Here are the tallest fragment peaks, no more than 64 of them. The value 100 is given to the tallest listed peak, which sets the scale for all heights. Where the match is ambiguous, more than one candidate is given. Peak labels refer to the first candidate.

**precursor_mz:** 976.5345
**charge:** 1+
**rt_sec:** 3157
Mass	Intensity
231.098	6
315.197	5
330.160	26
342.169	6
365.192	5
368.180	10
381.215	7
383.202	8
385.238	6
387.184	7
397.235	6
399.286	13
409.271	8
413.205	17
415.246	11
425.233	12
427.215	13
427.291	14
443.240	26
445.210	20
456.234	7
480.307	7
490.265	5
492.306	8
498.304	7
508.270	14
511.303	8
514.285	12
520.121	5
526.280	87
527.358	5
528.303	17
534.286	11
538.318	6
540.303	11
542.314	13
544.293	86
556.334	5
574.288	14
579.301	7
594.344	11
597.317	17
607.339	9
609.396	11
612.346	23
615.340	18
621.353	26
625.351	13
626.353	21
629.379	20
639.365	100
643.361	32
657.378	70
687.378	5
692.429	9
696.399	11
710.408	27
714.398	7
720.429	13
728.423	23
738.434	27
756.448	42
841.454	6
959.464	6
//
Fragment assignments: 534.286: y5 | 231.098: b2 +TE | 330.160: b3 +V | 443.240: b4 +L | 544.293: b5 +T | 657.378: b6 +L | 756.448: b7 +V | 629.379: y6-H2O | 728.423: y7-H2O | 425.233: b4-H2O | 526.280: b5-H2O | 639.365: b6-H2O | 738.434: b7-H2O | 415.246: a4 | 385.238: int. TLVA | 427.291: int. VLTL
Candidate sequences:
1. TEVLTLVAM (firm)
Theoretical neutral mass: 975.5311 Da
Error: -3.9 ppm
Bonds covered: 6 of 8
Protein: GDH/6PGL endoplasmic bifunctional protein (H6PD, O95479)
Measured neutral mass: 975.527 Da
Residues the ladder does not order: T1-E2, A8-M9

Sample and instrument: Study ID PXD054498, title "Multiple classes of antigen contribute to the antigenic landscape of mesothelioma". Sample source (organism): Homo sapiens. The study maps the HLA class I immunopeptidome of mesothelioma to find candidate vaccine antigens such as cancer-testis antigens, endogenous retrovirus peptides and modified peptides. This deposit holds four pleural effusion cell samples, one per patient with epithelioid mesothelioma, each analysed once; there is no control group. Sample details: material: pleural effusion cells; clinical group: epithelioid malignant pleural mesothelioma; extract: HLA class I peptides (W6/32 immunoprecipitation). A protease was not used on the sample before the peptides were measured. Run on Bruker Daltonics timsTOF series.